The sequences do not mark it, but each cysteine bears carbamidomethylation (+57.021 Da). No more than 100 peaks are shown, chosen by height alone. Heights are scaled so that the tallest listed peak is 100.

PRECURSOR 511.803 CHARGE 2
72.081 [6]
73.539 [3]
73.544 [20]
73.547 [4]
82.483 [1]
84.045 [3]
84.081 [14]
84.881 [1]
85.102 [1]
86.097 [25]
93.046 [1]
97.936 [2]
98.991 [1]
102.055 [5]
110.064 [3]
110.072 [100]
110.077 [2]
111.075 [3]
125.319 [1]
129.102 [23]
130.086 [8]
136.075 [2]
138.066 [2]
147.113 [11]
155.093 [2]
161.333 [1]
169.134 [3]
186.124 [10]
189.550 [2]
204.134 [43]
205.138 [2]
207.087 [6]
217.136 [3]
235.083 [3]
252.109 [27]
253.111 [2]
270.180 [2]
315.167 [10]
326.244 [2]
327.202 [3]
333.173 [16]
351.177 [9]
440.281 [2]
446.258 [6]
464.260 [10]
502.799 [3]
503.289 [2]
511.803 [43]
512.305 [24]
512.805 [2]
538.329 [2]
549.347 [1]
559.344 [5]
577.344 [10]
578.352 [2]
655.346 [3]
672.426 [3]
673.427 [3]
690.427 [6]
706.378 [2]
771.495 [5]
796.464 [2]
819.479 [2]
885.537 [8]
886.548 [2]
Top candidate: HNVLLLEGK
Assignment confidence: high, 99%
Bond coverage: 8 of 8; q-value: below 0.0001; From protein: Protein DD3-3 (NEMVEDRAFT_v1g100529, A7S197); Residues: 450-458; Organism: Nematostella vectensis
Matched peaks:
72.081 imm(V)
84.045 imm(E-H2O)
84.081 imm(K-NH3)
86.097 imm(L/I)
102.055 imm(E)
110.072 imm(H)
111.075 imm(H) iso1
129.102 y1-H2O+
130.086 y1-NH3+
147.113 y1+
186.124 y2-H2O+
204.134 y2+
205.138 y2+ iso1
235.083 b2-NH3+
252.109 b2+
253.111 b2+ iso1
315.167 y3-H2O+
326.244 int VLL
327.202 int NVL
333.173 y3+
351.177 b3+
446.258 y4+
464.260 b4+
502.799 p-H2O++
503.289 p-NH3++
511.803 p++
512.305 p++ iso1
512.805 p++ iso2
549.347 a5+
559.344 y5+
577.344 b5+
578.352 b5+ iso1
672.426 y6+
673.427 y6+ iso1
690.427 b6+
771.495 y7+
819.479 b7+
885.537 y8+
886.548 y8+ iso1

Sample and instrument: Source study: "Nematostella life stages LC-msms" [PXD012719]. The sample was sourced from Nematostella vectensis. Proteolysis: trypsin. The spectra come from Q Exactive, and fragmentation was by HCD.